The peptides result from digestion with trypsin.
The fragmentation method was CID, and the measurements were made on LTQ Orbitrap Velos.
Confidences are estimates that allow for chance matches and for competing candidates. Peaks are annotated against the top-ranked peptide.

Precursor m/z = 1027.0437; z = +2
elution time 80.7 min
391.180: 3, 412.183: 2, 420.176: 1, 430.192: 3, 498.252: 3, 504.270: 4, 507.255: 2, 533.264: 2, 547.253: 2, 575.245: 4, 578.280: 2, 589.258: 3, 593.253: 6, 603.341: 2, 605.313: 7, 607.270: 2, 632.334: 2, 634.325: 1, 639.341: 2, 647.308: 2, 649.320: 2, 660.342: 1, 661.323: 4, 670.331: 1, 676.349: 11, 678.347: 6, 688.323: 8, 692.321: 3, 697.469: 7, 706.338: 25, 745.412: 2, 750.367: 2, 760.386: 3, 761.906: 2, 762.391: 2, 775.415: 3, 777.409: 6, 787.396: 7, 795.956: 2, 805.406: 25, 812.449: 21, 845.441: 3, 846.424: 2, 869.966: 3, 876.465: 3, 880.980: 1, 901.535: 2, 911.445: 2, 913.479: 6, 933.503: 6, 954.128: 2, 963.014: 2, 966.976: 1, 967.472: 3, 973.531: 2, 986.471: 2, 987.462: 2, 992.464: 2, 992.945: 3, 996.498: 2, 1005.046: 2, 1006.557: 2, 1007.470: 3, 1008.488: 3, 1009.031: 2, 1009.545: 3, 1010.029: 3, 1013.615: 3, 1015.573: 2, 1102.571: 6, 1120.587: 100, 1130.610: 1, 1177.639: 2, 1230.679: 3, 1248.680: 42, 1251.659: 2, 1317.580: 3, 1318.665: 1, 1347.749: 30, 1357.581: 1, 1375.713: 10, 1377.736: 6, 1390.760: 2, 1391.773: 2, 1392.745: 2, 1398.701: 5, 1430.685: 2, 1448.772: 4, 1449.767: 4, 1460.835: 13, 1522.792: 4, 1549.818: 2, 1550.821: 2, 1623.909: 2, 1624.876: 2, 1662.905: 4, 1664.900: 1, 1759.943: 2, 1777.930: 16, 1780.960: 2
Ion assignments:
1120.587	y10
1248.680	y11
1347.749	y12
706.338	b7
805.406	b8
812.449	y14 2+
1777.930	b17
1460.835	y13
676.349	y6
688.323	b7-H2O
605.313	y5
787.396	b8-H2O
593.253	b6
1377.736	b13
933.503	b9
777.409	a8
678.347	a7
1102.571	y10-H2O
913.479	y16 2+
1449.767	b14 isotope
575.245	b6-H2O
1662.905	b16
1448.772	b14
876.465	y8
775.415	y7
1230.679	y11-H2O
430.192	b5
391.180	y3
869.966	y15 2+
1550.821	b15 isotope
963.014	y17 2+
1549.818	b15
412.183	b5-H2O
Plausible peptides:
#1 AGVSN[+0.9840]YIVKPFTVATLDEK | confident, 99%
PTMs: deamidation on N5
Molecular formula: C94H149N21O30
Mass error: -2.5 ppm
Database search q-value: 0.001
Neutral mass: 2052.073 Da
Residues the ladder does not order: A1-G2, P10-F11, E18-K19